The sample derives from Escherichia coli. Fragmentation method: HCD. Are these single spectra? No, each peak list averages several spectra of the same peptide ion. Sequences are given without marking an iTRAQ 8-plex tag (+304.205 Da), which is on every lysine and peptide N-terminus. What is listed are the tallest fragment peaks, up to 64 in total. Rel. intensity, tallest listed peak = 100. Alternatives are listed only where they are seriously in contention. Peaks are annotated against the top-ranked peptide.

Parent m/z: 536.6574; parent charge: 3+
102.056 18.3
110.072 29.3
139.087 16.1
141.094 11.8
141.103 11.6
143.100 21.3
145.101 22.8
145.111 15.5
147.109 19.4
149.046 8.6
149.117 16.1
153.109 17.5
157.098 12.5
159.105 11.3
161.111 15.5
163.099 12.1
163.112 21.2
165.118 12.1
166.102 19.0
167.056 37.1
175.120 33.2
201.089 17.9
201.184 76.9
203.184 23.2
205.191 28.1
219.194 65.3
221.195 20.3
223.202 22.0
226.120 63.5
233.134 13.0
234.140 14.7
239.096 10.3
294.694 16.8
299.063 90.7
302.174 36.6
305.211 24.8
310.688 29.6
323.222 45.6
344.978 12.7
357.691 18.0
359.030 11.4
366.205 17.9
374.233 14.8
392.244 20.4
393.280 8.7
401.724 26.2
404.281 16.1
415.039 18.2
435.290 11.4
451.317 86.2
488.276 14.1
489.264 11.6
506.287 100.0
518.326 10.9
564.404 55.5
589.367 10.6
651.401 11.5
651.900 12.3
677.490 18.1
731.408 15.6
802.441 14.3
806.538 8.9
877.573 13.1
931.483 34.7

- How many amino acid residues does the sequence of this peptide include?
  It contains 9 residues.

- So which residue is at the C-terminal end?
  Lysine, i.e. K.

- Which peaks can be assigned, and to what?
  451.317 = y1 +K, 564.404 = y2 +I, 677.490 = y3 +L, 806.538 = y4 +E, 877.573 = y5 +A, 392.244 = b1 +S, 506.287 = b2 +N, 731.408 = b4 +PQ, 802.441 = b5 +A, 931.483 = b6 +E, 488.276 = b2-H2O, 489.264 = b2-NH3, 102.056 = Imm-E, 305.211 = whole tag

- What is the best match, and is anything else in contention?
  1. SNPQAELIK 99%

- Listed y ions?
  y1, y2, y3, y4 and y5.

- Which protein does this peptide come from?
  Glutamate 5-kinase (proB, P0A7B5), residues 181 to 189.